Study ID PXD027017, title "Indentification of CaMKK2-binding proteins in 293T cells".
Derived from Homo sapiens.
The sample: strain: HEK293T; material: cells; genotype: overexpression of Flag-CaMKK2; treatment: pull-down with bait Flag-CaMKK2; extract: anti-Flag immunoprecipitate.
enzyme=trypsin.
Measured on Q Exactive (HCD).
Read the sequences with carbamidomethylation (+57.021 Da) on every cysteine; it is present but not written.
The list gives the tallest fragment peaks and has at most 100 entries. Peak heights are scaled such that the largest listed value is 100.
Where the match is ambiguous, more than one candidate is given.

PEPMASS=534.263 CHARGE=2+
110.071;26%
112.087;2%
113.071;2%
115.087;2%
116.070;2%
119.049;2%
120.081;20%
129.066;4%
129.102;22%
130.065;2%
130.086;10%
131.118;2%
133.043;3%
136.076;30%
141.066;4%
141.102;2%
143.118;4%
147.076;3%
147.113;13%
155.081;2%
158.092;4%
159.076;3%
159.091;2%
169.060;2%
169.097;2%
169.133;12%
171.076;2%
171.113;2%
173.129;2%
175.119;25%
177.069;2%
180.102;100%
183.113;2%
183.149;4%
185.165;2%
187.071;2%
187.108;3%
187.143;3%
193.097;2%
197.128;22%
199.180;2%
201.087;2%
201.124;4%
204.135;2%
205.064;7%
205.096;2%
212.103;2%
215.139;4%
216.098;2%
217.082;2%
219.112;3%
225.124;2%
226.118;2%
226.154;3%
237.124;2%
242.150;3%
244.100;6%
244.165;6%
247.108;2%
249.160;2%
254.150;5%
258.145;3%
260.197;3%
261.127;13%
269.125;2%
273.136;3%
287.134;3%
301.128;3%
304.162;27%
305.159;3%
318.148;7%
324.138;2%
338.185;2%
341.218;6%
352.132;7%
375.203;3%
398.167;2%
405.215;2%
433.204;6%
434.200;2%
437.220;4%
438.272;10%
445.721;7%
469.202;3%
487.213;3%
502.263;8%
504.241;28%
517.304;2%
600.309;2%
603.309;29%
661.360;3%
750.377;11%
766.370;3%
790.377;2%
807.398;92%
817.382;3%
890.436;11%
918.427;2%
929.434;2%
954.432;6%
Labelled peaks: 112.087 -> imm R-NH3; 120.081 -> imm F; 158.092 -> y1-NH3; 175.119 -> y1; 197.128 -> b2-CH4SO; 254.150 -> b3-CH4SO; 261.127 -> b2; 287.134 -> y2-NH3; 304.162 -> y2; 318.148 -> b3; 352.132 -> int M(+15.99)GF; 375.203 -> int GFVA; 433.204 -> y3; 487.213 -> y4-NH3; 502.263 -> precursor-CH4SO²⁺; 504.241 -> y4; 603.309 -> y5; 750.377 -> y6; 790.377 -> y7-NH3; 807.398 -> y7; 890.436 -> y8-CH4SO; 954.432 -> y8
Leading candidate: LM(+15.99)GFVAEER, probability 99%
Mods: oxidation on M2
Formula: C46H74N12O15S
Theoretical neutral mass: 1066.5117 Da
Bonds covered: 8 of 8
Protein: Uracil-DNA glycosylase (UNG, P13051)
Protein's organism: Homo sapiens
Residues whose order the peaks leave open: none